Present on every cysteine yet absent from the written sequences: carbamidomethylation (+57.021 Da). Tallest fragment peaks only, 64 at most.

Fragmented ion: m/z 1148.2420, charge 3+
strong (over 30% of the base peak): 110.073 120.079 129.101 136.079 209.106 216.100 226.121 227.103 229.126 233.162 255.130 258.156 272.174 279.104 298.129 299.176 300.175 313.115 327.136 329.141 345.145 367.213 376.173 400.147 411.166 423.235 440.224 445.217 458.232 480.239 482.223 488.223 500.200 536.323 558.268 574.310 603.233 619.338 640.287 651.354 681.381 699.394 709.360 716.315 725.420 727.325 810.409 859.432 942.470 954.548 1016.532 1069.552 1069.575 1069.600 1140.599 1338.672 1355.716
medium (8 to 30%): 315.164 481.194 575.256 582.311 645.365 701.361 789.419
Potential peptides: {"ADTGLKLPDFQDSIFEYFNTAPLAHDLTFR": "probable"}
Bond coverage: 10 of 29
Ion assignments: 536.323 = y_4 | 699.394 = b_7 | 458.232 = b_5 | 120.079 = imm. F | 1140.599 = y_10 | 651.354 = y_5 | 327.136 = b_4-H2O | 1355.716 = y_12 | 1069.575 = y_9 | 681.381 = b_7-H2O | 859.432 = y_7 | 1338.672 = y_12-NH3 | 110.073 = imm. H | 345.145 = b_4 | 423.235 = y_3

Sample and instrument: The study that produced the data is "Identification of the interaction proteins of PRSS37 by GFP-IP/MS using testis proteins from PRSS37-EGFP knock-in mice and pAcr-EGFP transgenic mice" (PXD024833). Sample species: Mus musculus. Testis lysates immunoprecipitated with anti-GFP mAb magnetic beads; SDS elution, TCA precipitation, reduction/alkylation, trypsin digestion; nanoLC C18 90 min gradient on TripleTOF 5600, IDA mode. Sample details: material: testis; genotype: PRSS37-EGFP knock-in heterozygous; extract: anti-GFP immunoprecipitation. Enzyme: trypsin. Source instrument: TripleTOF 5600.